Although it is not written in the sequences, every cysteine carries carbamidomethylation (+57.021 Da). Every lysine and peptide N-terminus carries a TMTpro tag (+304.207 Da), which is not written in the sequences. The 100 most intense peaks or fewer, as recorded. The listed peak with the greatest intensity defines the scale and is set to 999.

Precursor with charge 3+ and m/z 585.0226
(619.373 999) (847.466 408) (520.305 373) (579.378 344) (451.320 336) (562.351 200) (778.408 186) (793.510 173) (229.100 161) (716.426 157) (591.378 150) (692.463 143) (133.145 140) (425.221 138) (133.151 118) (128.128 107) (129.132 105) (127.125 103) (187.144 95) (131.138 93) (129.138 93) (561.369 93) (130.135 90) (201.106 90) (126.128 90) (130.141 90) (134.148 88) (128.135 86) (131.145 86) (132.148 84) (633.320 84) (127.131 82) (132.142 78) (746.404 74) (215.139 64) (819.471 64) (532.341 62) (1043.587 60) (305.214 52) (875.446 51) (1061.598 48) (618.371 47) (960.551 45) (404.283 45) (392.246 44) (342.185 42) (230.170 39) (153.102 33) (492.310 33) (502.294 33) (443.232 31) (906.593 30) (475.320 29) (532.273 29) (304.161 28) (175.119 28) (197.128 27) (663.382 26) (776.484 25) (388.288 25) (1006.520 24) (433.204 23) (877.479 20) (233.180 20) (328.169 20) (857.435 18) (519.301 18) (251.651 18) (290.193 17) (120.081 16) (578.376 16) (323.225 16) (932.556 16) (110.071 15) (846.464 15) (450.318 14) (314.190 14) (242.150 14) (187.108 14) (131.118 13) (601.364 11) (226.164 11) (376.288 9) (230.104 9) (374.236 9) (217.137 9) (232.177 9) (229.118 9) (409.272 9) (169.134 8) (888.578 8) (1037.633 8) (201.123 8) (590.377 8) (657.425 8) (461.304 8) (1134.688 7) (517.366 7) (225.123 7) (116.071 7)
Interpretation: SQVPMITLQK - confident
Mods: only the fixed ones; Calculated monoisotopic mass: 1752.0465 Da; Mass error: -0.3 ppm; Intensity explained: 82%; Bond coverage: 9 of 9; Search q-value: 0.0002; From protein: TNF receptor-associated factor (Traf3, A0A0G2K7X2); Residues: 224-233; Protein's organism: Rattus norvegicus; Precursor neutral mass: 1752.046 Da; Stretches of unproven order: none
Ion assignments: 619.373 b3, 847.466 b5, 520.305 b2, 579.378 y2, 451.320 y1, 562.351 y2-NH3, 793.510 y4, 229.100 internal-PM, 716.426 b4, 591.378 a3, 692.463 y3, 133.145 reporter, 133.151 reporter, 128.128 reporter, 129.132 reporter, 127.125 reporter, 187.144 internal-IT-CO, 131.138 reporter, 129.138 reporter, 561.369 y2-H2O, 130.135 reporter, 201.106 internal-PM-CO, 126.128 reporter, 130.141 reporter, 134.148 reporter, 128.135 reporter, 131.145 reporter, 132.148 reporter, 127.131 reporter, 132.142 reporter, 215.139 internal-IT, 819.471 a5, 1043.587 b7-H2O, 305.214 tag ion, 1061.598 b7, 960.551 b6, 392.246 b1, 342.185 internal-PMI, 492.310 a2, 502.294 b2-H2O, 443.232 internal-PMIT, 906.593 y5, 197.128 internal-VP, 776.484 y4-NH3, 328.169 internal-VPM, 290.193 y2++, 932.556 a6, 242.150 internal-LQ, 601.364 b3-H2O, 226.164 y1++, 230.104 internal-PM 13C, 169.134 internal-VP-CO, 888.578 y5-H2O, 1037.633 y6, 1134.688 y7

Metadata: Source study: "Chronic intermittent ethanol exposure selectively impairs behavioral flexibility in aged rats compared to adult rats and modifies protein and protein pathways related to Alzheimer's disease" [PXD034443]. The sample is from Rattus norvegicus. Conditions of this sample: material: hippocampus; time: young adult (8 weeks old at start); tmt mix: ethanol gavage and water gavage rats; fraction: 16. Protein digestion was performed with trypsin. The measurements were made on Q Exactive HF.